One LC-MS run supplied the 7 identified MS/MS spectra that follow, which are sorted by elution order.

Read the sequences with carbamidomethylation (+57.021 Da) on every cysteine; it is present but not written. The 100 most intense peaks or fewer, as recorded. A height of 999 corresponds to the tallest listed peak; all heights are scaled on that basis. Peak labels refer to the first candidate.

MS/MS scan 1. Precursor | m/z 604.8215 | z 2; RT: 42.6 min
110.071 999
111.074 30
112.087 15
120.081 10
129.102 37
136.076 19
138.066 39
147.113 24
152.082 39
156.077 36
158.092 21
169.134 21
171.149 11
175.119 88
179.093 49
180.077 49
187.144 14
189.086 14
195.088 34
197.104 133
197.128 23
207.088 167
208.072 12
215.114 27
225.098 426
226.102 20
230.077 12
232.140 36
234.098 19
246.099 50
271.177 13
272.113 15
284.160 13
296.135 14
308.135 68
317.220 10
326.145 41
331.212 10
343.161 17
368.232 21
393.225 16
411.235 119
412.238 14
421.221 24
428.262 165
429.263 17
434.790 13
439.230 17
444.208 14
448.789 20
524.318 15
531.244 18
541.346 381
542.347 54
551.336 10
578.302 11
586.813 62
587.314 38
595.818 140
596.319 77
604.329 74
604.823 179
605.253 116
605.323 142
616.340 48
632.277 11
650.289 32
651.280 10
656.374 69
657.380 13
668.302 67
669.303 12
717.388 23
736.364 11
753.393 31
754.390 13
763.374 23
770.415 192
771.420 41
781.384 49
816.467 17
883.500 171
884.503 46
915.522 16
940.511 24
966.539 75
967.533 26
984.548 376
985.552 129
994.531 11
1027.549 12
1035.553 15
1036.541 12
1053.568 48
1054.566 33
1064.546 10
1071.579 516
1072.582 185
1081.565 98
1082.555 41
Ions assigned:
* 175.119 = y1 +R
* 232.140 = y2 +G
* 331.212 = y3 +V
* 428.262 = y4 +P
* 541.346 = y5 +L
* 271.177 = y5 2+
* 656.374 = y6 +D
* 770.415 = y7 +N
* 883.500 = y8 +I
* 984.548 = y9 +T
* 1071.579 = y10 +S
* 225.098 = b2 +HS
* 326.145 = b3 +T
* 439.230 = b4 +I
* 668.302 = b6 +ND
* 781.384 = b7 +L
* 158.092 = y1-NH3
* 215.114 = y2-NH3
* 411.235 = y4-NH3
* 524.318 = y5-NH3
* 753.393 = y7-NH3
* 966.539 = y9-H2O
* 1053.568 = y10-H2O
* 207.088 = b2-H2O
* 308.135 = b3-H2O
* 421.221 = b4-H2O
* 650.289 = b6-H2O
* 651.280 = b6-NH3
* 763.374 = b7-H2O
* 197.104 = a2
* 595.818 = p-H2O 2+
* 604.823 = p 2+
* 169.134 = int PV-CO
* 189.086 = int ST
* 197.128 = int PV
* 230.077 = int ND
* 343.161 = int IND
* 444.208 = int TIND
* 110.071 = imm H
* 112.087 = imm R-NH3
* 111.074 = imm H isotope
* 226.102 = b2 isotope
* 412.238 = y4-NH3 isotope
* 429.263 = y4 isotope
* 542.347 = y5 isotope
* 596.319 = p-H2O 2+ isotope
* 605.323 = p 2+ isotope
* 657.380 = y6 isotope
* 669.303 = b6 isotope
* 754.390 = y7-NH3 isotope
* 771.420 = y7 isotope
* 884.503 = y8 isotope
* 985.552 = y9 isotope
* 1054.566 = y10-H2O isotope
* 1072.582 = y10 isotope
Likeliest peptide: HSTINDLPVGR
Confidence in the match: 99%
PTMs: none | Bond coverage: 10 of 10

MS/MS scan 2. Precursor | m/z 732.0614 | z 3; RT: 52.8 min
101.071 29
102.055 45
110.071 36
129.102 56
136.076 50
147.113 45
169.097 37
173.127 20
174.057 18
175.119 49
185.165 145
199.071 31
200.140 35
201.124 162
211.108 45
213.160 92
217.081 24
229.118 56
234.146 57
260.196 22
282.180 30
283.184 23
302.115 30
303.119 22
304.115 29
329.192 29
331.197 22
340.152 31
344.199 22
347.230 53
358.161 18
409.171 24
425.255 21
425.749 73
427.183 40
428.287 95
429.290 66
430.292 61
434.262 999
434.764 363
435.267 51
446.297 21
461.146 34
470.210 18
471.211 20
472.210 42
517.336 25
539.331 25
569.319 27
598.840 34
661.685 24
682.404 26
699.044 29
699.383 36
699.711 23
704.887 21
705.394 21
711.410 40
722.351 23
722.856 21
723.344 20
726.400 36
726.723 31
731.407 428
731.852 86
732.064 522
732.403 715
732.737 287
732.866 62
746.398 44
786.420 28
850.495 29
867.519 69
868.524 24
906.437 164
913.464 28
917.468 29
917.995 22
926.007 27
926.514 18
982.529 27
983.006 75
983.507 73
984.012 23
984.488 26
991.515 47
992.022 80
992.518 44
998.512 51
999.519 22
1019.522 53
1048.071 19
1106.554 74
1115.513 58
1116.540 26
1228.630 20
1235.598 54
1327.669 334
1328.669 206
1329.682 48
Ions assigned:
* 175.119 = y1 +R
* 329.192 = y3 +PG
* 867.519 = y8
* 434.262 = y8 2+
* 982.529 = y9 +D
* 598.840 = y11 2+ +TL
* 704.887 = y13 2+ +PD
* 926.007 = y17 2+
* 991.515 = y18 2+ +M
* 1048.071 = y19 2+ +I
* 699.044 = y19 3+
* 213.160 = b2 +VI
* 344.199 = b3 +M
* 786.420 = b7
* 998.512 = b9 +PD
* 1327.669 = b12 +TLD
* 569.319 = y5-NH3
* 682.404 = y6-NH3
* 850.495 = y8-NH3
* 425.255 = y8-H2O 2+
* 425.749 = y8-NH3 2+
* 917.468 = y17-NH3 2+
* 983.006 = y18-NH3 2+
* 185.165 = a2
* 726.400 = p-NH3 3+
* 732.064 = p 3+
* 169.097 = int PA
* 199.071 = int DT-H2O
* 201.124 = int LD-CO
* 217.081 = int DT
* 229.118 = int LD
* 282.180 = int PAL
* 539.331 = int PALTR
* 434.764 = y8 2+ isotope
* 435.267 = y8 2+ 2nd isotope
* 699.383 = y19 3+ isotope
* 699.711 = y19 3+ 2nd isotope
* 705.394 = y13 2+ isotope
* 732.403 = p 3+ isotope
* 732.737 = p 3+ 2nd isotope
* 868.524 = y8 isotope
* 926.514 = y17 2+ isotope
* 983.507 = y18-NH3 2+ isotope
* 984.012 = y18-NH3 2+ 2nd isotope
* 992.022 = y18 2+ isotope
* 992.518 = y18 2+ 2nd isotope
* 999.519 = b9 isotope
* 1328.669 = b12 isotope
* 1329.682 = b12 2nd isotope
Likeliest peptide: VIMATNRPDTLDPALTRPGR
Confidence in the match: 99%
PTMs: none | Bond coverage: 9 of 19

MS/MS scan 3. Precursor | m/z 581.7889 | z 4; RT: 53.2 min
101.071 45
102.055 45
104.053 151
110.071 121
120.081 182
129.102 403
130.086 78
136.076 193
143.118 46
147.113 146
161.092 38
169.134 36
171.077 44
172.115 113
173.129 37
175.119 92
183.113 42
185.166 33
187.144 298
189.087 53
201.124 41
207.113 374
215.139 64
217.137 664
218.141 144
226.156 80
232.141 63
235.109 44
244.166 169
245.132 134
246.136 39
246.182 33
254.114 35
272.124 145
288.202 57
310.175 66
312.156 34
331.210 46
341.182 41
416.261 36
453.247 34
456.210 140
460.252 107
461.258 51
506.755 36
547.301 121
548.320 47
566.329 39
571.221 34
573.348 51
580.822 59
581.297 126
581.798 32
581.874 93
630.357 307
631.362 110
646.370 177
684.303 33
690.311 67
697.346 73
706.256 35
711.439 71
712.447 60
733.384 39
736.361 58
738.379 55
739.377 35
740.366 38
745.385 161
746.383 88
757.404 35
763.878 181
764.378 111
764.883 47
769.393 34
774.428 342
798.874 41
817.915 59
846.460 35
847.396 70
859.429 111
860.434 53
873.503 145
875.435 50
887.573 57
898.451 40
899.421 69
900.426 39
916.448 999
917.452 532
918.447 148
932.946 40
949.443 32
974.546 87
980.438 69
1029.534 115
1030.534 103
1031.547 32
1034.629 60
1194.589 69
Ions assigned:
* 147.113 = y1 +K
* 310.175 = y2 +Y
* 847.396 = y7
* 1194.589 = y10 +PHL
* 769.393 = y13 2+ +SQK
* 817.915 = y14 2+ +P
* 875.435 = y15 2+ +D
* 932.946 = y16 2+ +D
* 697.346 = y18 3+ +PK
* 235.109 = b2 +SF
* 460.252 = b4 +PK
* 690.311 = b6 +DD
* 129.102 = y1-H2O
* 130.086 = y1-NH3
* 898.451 = b16-NH3 2+
* 207.113 = a2
* 341.182 = int PKD
* 456.210 = int PKDD
* 101.071 = imm Q
* 104.053 = imm M
* 110.071 = imm H
* 120.081 = imm F
* 136.076 = imm Y
* 461.258 = b4 isotope
Likeliest peptide: SFPKDDPSQKPHLTSFMAYK
Confidence in the match: 90%
PTMs: none | Bond coverage: 9 of 19

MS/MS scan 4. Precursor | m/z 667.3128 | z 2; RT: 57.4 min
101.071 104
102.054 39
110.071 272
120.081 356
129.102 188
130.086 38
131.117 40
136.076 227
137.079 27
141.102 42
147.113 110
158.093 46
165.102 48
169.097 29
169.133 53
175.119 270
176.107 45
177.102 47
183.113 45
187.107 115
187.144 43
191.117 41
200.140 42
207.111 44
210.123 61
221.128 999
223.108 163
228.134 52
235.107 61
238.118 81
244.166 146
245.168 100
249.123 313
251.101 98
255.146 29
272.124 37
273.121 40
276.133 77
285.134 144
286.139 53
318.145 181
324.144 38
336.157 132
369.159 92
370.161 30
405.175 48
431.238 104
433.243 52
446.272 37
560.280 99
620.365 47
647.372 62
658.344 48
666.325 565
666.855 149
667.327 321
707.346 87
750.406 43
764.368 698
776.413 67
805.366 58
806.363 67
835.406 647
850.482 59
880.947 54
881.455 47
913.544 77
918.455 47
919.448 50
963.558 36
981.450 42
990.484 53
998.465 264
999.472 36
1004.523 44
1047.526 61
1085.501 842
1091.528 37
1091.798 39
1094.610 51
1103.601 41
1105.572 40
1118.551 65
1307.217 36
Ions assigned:
* 175.119 = y1 +R
* 431.238 = y3 +QQ
* 560.280 = y4 +E
* 707.346 = y5 +F
* 764.368 = y6 +G
* 835.406 = y7 +A
* 998.465 = y8 +Y
* 1085.501 = y9 +S
* 249.123 = b2 +TF
* 336.157 = b3 +S
* 158.093 = y1-NH3
* 981.450 = y8-NH3
* 318.145 = b3-H2O
* 221.128 = a2
* 207.111 = int FS-CO
* 223.108 = int SY-CO
* 235.107 = int FS
* 251.101 = int SY
* 276.133 = int AGF
* 405.175 = int FEQ
* 101.071 = imm Q
* 102.054 = imm E
* 120.081 = imm F
* 136.076 = imm Y
* 137.079 = imm Y isotope
* 999.472 = y8 isotope
Likeliest peptide: TFSYAGFEQQR
Confidence in the match: 99%
PTMs: none | Bond coverage: 8 of 10

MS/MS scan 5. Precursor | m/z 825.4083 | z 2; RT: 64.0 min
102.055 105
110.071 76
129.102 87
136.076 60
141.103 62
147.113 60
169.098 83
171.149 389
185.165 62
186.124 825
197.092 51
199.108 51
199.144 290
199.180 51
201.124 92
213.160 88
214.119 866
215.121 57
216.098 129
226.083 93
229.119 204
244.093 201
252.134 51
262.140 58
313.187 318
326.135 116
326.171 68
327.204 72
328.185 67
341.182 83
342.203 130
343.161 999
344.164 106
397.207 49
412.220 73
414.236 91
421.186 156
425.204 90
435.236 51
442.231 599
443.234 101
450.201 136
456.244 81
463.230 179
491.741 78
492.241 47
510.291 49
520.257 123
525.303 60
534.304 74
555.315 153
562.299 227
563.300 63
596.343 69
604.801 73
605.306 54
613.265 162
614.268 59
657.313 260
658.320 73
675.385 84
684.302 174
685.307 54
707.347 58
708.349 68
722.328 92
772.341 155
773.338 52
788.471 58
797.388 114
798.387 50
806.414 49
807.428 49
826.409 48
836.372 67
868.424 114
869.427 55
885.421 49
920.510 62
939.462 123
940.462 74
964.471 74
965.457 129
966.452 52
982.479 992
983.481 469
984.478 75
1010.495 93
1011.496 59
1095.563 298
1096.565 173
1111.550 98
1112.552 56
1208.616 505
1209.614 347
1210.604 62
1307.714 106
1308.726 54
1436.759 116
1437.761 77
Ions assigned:
* 147.113 = y1 +K
* 262.140 = y2 +D
* 450.201 = y4 +GM
* 613.265 = y5 +Y
* 684.302 = y6 +A
* 797.388 = y7 +L
* 868.424 = y8 +A
* 939.462 = y9 +A
* 1010.495 = y10 +A
* 1111.550 = y11 +T
* 604.801 = y12 2+ +P
* 199.144 = b2 +VV
* 313.187 = b3 +N
* 442.231 = b4 +E
* 129.102 = y1-H2O
* 425.204 = b4-NH3
* 171.149 = a2
* 414.236 = a4
* 214.119 = int AAA
* 327.204 = int AAAL
* 341.182 = int PTAA
* 343.161 = int VNE
* 412.220 = int PTAAA
* 525.303 = int PTAAAL
* 102.055 = imm E
* 136.076 = imm Y
* 215.121 = int AAA isotope
* 344.164 = int VNE isotope
* 443.234 = b4 isotope
* 605.306 = y12 2+ isotope
* 614.268 = y5 isotope
* 685.307 = y6 isotope
* 798.387 = y7 isotope
* 869.427 = y8 isotope
* 940.462 = y9 isotope
* 1011.496 = y10 isotope
* 1112.552 = y11 isotope
Likeliest peptide: VVNEPTAAALAYGMDK
Confidence in the match: 90%
PTMs: none | Bond coverage: 13 of 15

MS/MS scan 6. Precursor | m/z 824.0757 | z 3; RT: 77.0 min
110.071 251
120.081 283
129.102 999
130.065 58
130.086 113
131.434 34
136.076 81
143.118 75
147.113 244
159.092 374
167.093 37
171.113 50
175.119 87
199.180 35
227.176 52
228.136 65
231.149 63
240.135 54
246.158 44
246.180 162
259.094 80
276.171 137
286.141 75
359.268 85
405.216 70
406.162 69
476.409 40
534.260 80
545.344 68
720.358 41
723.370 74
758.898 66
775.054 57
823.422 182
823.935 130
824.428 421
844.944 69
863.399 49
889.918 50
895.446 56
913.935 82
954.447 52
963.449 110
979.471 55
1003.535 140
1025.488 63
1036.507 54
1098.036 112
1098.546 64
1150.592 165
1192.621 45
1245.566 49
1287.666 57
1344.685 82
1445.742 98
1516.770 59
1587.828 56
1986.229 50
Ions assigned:
* 147.113 = y1 +K
* 246.180 = y2 +V
* 359.268 = y3 +L
* 545.344 = y4 +W
* 1003.535 = y9
* 1150.592 = y10 +F
* 1287.666 = y11 +H
* 1344.685 = y12 +G
* 1445.742 = y13 +T
* 723.370 = y13 2+
* 1516.770 = y14 +A
* 758.898 = y14 2+
* 1587.828 = y15 +A
* 844.944 = y16 2+ +T
* 895.446 = y17 2+ +T
* 1098.036 = y20 2+ +EEF
* 775.054 = y21 3+ +K
* 276.171 = b2 +FK
* 405.216 = b3 +E
* 534.260 = b4 +E
* 954.447 = b8
* 1025.488 = b9 +A
* 963.449 = b18 2+
* 129.102 = y1-H2O
* 130.086 = y1-NH3
* 259.094 = int EE
* 406.162 = int EEF
* 110.071 = imm H
* 120.081 = imm F
* 159.092 = imm W
* 1098.546 = y20 2+ isotope
Likeliest peptide: FKEEFTTAATGHFGSGWAWLVK
Confidence in the match: 99%
PTMs: none | Bond coverage: 17 of 21

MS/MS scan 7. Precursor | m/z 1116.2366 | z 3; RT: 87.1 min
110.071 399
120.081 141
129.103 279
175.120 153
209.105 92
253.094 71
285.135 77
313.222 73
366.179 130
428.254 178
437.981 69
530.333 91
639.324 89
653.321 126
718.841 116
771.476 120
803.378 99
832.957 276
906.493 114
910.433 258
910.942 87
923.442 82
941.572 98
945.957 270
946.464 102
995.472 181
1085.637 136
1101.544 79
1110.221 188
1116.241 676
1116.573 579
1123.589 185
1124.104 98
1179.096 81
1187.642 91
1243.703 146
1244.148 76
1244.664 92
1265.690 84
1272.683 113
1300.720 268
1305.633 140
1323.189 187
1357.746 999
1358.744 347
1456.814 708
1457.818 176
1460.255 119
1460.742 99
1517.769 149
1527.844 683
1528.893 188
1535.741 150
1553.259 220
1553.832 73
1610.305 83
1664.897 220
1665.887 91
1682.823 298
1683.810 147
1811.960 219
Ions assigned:
* 175.120 = y1 +R
* 530.333 = y4 +LLE
* 771.476 = y7 +GAL
* 941.572 = y9 +GL
* 1085.637 = y11 +GS
* 1243.703 = y13 +GT
* 1300.720 = y14 +G
* 1357.746 = y15 +G
* 1456.814 = y16 +V
* 1527.844 = y17 +A
* 1664.897 = y18 +H
* 832.957 = y18 2+
* 1811.960 = y19 +F
* 906.493 = y19 2+
* 1123.589 = y23 2+
* 1187.642 = y24 2+ +Q
* 1244.148 = y25 2+ +L
* 1272.683 = y26 2+ +G
* 1323.189 = y27 2+ +T
* 1460.255 = y29 2+ +NC
* 1517.769 = y30 2+ +D
* 1553.259 = y31 2+ +A
* 313.222 = b3 +KLA
* 428.254 = b4 +D
* 803.378 = b7 +NCT
* 1101.544 = b10 +GLQ
* 1305.633 = b12 +GF
* 653.321 = b12 2+
* 718.841 = b13 2+ +M
* 1535.741 = b14 +V
* 1682.823 = b15 +F
* 910.433 = b16 2+ +H
* 945.957 = b17 2+ +A
* 995.472 = b18 2+ +V
* 1179.096 = y24-NH3 2+
* 1110.221 = p-H2O 3+
* 1116.241 = p 3+
* 209.105 = int HA
* 285.135 = int FH
* 110.071 = imm H
* 120.081 = imm F
* 910.942 = b16 2+ isotope
* 946.464 = b17 2+ isotope
* 1116.573 = p 3+ isotope
* 1358.744 = y15 isotope
* 1457.818 = y16 isotope
* 1665.887 = y18 isotope
Likeliest peptide: KLADNCTGLQGFMVFHAVGGGTGSGLGALLLER
Confidence in the match: 99%
PTMs: only the fixed ones | Bond coverage: 22 of 32

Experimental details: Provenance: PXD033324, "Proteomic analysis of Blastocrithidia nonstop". Proteomic analysis of the trypanosomatid Blastocrithidia nonstop (strain p57), which uses an unusual genetic code, was carried out to confirm that in-frame stop codons are translated. there are no comparison groups. Sample conditions: organism: Blastocrithidia nonstop; strain: p57; material: cells; extract: tryptic peptides (FASP). Digestion was done with trypsin. Fragmentation: HCD; instrument: LTQ Orbitrap Elite.